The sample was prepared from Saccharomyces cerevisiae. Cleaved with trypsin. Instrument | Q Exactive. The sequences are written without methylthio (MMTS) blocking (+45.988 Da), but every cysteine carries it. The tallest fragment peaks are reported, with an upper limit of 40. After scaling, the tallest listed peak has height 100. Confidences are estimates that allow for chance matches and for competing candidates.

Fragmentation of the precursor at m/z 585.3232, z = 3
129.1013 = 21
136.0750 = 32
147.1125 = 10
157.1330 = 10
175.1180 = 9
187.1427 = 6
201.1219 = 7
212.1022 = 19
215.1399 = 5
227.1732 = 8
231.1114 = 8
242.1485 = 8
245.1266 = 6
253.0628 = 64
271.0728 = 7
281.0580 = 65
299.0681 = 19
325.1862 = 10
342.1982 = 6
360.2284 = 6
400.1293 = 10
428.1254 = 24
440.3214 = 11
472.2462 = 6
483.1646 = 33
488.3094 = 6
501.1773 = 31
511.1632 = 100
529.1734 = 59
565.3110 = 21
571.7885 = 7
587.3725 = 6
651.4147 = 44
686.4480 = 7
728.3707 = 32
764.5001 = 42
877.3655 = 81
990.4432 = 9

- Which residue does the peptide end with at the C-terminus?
  Arginine [R].

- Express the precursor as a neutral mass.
  First m/z − 1.00728, then × 3: 1752.948 Da.

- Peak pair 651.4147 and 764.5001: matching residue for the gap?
  Taking the difference yields 113.0854, in agreement with leucine or isoleucine (L/I), residue mass 113.0841.

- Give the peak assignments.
  y1 175.1180, y4 565.3110, y5 728.3707, y6 877.3655, y7 990.4432, b4 440.3214, b6 651.4147, b7 764.5001, internal IPN 325.1862, imm(Y) 136.0750

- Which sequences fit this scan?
  KVVIPNLLCYYNLR
Reliability: 0.99